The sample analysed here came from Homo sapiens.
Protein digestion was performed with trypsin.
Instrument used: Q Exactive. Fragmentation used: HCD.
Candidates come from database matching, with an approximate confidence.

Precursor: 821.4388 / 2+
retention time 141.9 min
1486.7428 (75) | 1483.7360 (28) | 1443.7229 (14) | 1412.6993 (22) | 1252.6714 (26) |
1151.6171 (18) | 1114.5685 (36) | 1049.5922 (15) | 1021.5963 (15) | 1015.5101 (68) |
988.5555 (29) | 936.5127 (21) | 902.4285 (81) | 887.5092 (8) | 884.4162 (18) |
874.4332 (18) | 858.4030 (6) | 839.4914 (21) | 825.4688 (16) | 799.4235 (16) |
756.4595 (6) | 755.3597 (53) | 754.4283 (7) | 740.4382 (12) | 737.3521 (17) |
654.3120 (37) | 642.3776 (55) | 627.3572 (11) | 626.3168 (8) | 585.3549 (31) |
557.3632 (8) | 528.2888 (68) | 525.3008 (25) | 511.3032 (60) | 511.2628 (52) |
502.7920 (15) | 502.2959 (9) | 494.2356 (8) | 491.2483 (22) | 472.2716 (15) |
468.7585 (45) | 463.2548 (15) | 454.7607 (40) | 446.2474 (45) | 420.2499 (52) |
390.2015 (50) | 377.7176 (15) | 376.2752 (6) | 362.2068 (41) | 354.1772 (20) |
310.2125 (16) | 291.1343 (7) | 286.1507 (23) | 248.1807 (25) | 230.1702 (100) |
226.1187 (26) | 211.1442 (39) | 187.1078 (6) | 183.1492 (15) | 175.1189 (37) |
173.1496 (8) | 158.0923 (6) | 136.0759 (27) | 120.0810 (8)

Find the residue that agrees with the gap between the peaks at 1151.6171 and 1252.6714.
Observed difference: 101.0543. Matching residue: threonine (T). Residue mass: 101.0477.

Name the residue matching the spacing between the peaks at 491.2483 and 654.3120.
The interval measures 163.0637 and matches tyrosine (Y), residue mass 163.0633.

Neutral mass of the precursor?
Applying (m/z − 1.00728) × 2 yields 1640.863 Da.

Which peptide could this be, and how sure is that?
[TMT6plex]-C[Carbamidomethyl]TYTFIVPQQR
P(correct): 90%

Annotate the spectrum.
175.1189 (y1); 528.2888 (y4); 627.3572 (y5); 740.4382 (y6); 887.5092 (y7); 988.5555 (y8); 1151.6171 (y9); 1252.6714 (y10); 390.2015 (b1); 491.2483 (b2); 654.3120 (b3); 755.3597 (b4); 902.4285 (b5); 1015.5101 (b6); 158.0923 (y1-NH3); 286.1507 (y2-NH3); 511.2628 (y4-NH3); 737.3521 (b4-H2O); 884.4162 (b5-H2O); 362.2068 (a1); 463.2548 (a2); 626.3168 (a3); 874.4332 (a5); 226.1187 (int PQ); 310.2125 (int IVP); 354.1772 (int PQQ); 120.0810 (immonium F); 136.0759 (immonium Y); 230.1702 (tag ion)

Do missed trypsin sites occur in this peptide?
No.

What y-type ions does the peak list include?
y1, y4, y5, y6, y7, y8, y9 and y10.

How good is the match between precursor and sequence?
Calculated m/z 821.4347 implies an error of +5.0 ppm.